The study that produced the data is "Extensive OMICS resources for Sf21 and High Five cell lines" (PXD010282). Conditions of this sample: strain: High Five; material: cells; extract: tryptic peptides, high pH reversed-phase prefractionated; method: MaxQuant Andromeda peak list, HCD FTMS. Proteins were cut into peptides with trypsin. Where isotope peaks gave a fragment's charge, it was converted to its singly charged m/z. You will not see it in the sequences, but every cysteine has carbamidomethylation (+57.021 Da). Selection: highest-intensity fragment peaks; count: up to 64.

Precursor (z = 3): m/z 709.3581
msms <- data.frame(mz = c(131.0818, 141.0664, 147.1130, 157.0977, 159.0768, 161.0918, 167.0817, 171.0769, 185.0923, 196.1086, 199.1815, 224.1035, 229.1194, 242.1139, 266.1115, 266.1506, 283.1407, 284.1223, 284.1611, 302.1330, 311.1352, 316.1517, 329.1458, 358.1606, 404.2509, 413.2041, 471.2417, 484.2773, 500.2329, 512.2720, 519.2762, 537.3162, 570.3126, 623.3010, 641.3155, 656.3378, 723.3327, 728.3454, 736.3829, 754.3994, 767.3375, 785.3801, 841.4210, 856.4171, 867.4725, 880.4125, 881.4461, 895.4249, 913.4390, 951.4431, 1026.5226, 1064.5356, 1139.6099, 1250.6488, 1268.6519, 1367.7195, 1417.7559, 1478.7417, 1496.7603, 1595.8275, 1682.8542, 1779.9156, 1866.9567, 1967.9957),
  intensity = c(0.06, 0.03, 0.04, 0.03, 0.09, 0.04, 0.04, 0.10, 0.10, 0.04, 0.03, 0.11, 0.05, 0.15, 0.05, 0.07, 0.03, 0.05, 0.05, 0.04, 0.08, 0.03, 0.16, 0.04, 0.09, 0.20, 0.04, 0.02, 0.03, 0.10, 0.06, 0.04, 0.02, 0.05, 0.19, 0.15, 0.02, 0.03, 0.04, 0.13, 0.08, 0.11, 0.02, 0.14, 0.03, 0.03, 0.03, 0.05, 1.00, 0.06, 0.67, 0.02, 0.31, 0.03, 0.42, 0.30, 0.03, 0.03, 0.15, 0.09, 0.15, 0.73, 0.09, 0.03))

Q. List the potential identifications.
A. {"GTTSPSVEVEIIGAEHDSGIK": 0.99}

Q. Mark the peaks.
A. 131.0818 -> a2, 141.0664 -> b2-H2O, 147.1130 -> y1, 157.0977 -> internal SP-CO, 159.0768 -> b2, 167.0817 -> internal SP-H2O, 185.0923 -> internal SP, 229.1194 -> internal VE, 242.1139 -> b3-H2O, 266.1506 -> internal PSV-H2O, 284.1611 -> internal PSV, 316.1517 -> internal SVE, 329.1458 -> b4-H2O, 358.1606 -> internal EVE, 404.2509 -> y4, 413.2041 -> internal PSVE, 512.2720 -> internal PSVEV, 519.2762 -> y5, 570.3126 -> y11++, 641.3155 -> internal PSVEVE, 656.3378 -> y6, 785.3801 -> y7, 856.4171 -> y8, 895.4249 -> y9-H2O, 913.4390 -> y9, 1026.5226 -> y10, 1139.6099 -> y11, 1250.6488 -> y12-H2O, 1268.6519 -> y12, 1367.7195 -> y13, 1478.7417 -> y14-H2O, 1496.7603 -> y14, 1595.8275 -> y15, 1682.8542 -> y16, 1779.9156 -> y17, 1866.9567 -> y18, 1967.9957 -> y19

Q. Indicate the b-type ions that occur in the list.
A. b2.

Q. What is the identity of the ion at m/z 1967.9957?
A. m/z 1967.9957 = y19; the last 19 residues (TSPSVEVEIIGAEHDSGIK), charge 1+.

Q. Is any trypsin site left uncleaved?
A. No, none.

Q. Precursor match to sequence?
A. Compared with the calculated m/z (709.3586), the error amounts to -0.7 ppm.